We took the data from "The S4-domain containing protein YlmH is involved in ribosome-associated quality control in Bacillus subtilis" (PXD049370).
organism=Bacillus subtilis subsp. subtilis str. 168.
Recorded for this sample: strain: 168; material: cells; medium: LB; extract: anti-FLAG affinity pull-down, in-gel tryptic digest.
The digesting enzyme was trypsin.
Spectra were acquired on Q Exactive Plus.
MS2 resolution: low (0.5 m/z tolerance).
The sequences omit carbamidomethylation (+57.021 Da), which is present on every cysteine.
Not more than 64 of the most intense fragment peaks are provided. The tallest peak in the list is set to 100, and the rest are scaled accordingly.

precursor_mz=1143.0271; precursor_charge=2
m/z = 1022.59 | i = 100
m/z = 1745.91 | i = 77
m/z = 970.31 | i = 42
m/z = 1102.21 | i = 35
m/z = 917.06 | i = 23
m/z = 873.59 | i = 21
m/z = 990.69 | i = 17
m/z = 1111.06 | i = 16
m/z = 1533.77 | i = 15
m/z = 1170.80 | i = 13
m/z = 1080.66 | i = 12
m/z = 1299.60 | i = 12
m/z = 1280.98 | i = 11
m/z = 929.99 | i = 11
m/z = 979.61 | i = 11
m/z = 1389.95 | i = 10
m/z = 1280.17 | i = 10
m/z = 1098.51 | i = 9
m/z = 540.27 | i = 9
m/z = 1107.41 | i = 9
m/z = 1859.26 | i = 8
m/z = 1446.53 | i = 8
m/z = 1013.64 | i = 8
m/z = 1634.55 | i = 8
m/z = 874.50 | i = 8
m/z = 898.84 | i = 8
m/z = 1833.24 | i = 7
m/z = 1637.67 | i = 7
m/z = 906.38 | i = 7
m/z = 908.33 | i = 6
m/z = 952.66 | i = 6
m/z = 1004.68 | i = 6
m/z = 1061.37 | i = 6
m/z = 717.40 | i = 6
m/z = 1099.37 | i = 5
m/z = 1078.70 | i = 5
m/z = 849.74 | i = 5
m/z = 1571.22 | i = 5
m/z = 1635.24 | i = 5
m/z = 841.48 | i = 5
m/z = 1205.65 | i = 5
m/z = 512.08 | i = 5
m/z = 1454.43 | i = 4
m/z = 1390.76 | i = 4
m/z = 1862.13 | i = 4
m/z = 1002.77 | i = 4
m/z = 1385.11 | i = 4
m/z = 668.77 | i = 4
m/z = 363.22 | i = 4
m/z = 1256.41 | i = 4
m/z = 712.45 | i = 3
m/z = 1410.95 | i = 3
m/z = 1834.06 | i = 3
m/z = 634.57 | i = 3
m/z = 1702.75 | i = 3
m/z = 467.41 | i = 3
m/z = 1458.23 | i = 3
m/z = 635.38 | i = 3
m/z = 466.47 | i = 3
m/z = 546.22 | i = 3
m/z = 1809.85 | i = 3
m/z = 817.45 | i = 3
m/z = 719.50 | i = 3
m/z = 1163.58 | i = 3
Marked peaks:
y16++ 917.06
y8 970.31
y18-H2O++ 1013.64
y18++ 1022.59
b10-NH3 1098.51
b10-NH3 iso1 1099.37
y11 1299.60
y12 1446.53
y13 1533.77
y14 1634.55
Matches:
1) QIPNPTTSFESISM[Oxidation]TTEEEK, confident, 99%
Mods: oxidation on M14
Chemical formula: C96H153N23O39S
Calculated mass: 2284.0417 Da
Mass error: -0.9 ppm
Cleavages seen: 7 of 19
From protein: Replication initiation factor RepA (repA, Q84BM6)
Organism: Bacillus subtilis
Order not fixed by the main ion series: Q1-I2, P3-N4, P5-T6, E10-I12, S13-K20